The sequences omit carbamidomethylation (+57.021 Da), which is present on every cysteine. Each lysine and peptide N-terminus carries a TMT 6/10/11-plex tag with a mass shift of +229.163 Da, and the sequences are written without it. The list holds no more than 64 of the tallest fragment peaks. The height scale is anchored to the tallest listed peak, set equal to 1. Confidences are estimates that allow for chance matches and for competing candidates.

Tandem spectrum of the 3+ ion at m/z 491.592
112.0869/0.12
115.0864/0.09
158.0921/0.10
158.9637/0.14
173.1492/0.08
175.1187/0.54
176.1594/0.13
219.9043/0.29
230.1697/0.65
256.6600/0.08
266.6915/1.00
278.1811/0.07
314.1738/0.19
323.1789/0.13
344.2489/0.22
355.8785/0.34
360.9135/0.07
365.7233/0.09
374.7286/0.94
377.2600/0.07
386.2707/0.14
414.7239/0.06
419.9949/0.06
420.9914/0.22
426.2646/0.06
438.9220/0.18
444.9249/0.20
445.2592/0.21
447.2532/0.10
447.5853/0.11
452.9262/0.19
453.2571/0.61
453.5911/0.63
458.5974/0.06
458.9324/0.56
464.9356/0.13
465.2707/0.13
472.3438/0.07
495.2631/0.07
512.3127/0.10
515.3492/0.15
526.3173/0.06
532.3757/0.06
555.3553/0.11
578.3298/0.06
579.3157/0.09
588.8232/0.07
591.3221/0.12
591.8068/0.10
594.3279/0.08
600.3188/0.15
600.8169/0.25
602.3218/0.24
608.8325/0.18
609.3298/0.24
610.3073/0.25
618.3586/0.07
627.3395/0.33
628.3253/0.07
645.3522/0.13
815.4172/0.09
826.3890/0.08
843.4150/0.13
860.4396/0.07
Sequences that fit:
1. RGSDS(ph)EKR, 0.85
2. RGS(ph)DSEKR, 0.15
These differ only in where the modification sits.
Modifications: phosphorylation on S5
Chemical formula: C51[13C]8H104N17[15N]2O22P
Share of listed intensity explained: 38%
Cleavages seen: 4 of 7
Protein: Arf-GAP with GTPase, ANK repeat and PH domain-containing protein 2 (AGAP2, Q99490)
Location: 654-661
Neutral mass: 1471.754 Da
Residues whose order the peaks leave open: G2-D4, S5-E6
Peak identities for the leading candidate:
112.0869/0.12 "imm R-NH3"
115.0864/0.09 "?"
158.0921/0.10 "y1-NH3"
158.9637/0.14 "?"
173.1492/0.08 "?"
175.1187/0.54 "y1"
176.1594/0.13 "?"
219.9043/0.29 "?"
230.1697/0.65 "whole tag"
256.6600/0.08 "b3-H2O 2+"
266.6915/1.00 "y2 2+"
278.1811/0.07 "?"
314.1738/0.19 "b4-H2O 2+"
323.1789/0.13 "b4 2+"
344.2489/0.22 "?"
355.8785/0.34 "?"
360.9135/0.07 "?"
365.7233/0.09 "y4-H3PO4 2+"
374.7286/0.94 "?"
377.2600/0.07 "?"
386.2707/0.14 "b1"
414.7239/0.06 "?"
419.9949/0.06 "?"
420.9914/0.22 "?"
426.2646/0.06 "b2-NH3"
438.9220/0.18 "?"
444.9249/0.20 "?"
445.2592/0.21 "?"
447.2532/0.10 "?"
447.5853/0.11 "?"
452.9262/0.19 "?"
453.2571/0.61 "?"
453.5911/0.63 "?"
458.5974/0.06 "?"
458.9324/0.56 "prec-H3PO4 3+"
464.9356/0.13 "?"
465.2707/0.13 "?"
472.3438/0.07 "?"
495.2631/0.07 "y7-H3PO4 2+"
512.3127/0.10 "b3-H2O"
515.3492/0.15 "y2-NH3"
526.3173/0.06 "?"
532.3757/0.06 "y2"
555.3553/0.11 "?"
578.3298/0.06 "?"
579.3157/0.09 "?"
588.8232/0.07 "?"
591.3221/0.12 "?"
591.8068/0.10 "?"
594.3279/0.08 "?"
600.3188/0.15 "?"
600.8169/0.25 "?"
602.3218/0.24 "?"
608.8325/0.18 "?"
609.3298/0.24 "?"
610.3073/0.25 "?"
618.3586/0.07 "?"
627.3395/0.33 "b4-H2O"
628.3253/0.07 "b4-NH3"
645.3522/0.13 "b4"
815.4172/0.09 "?"
826.3890/0.08 "?"
843.4150/0.13 "b6-H3PO4"
860.4396/0.07 "?"

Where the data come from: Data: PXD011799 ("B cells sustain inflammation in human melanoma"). Sample organism: Homo sapiens. Conditions of this sample: material: EBV-immortalized B cells (peripheral blood and tumor-associated); extract: TiO2 phosphopeptide enrichment; fraction: 9. The digest was prepared with trypsin. Spectra from Orbitrap Fusion Lumos, fragmentation method HCD.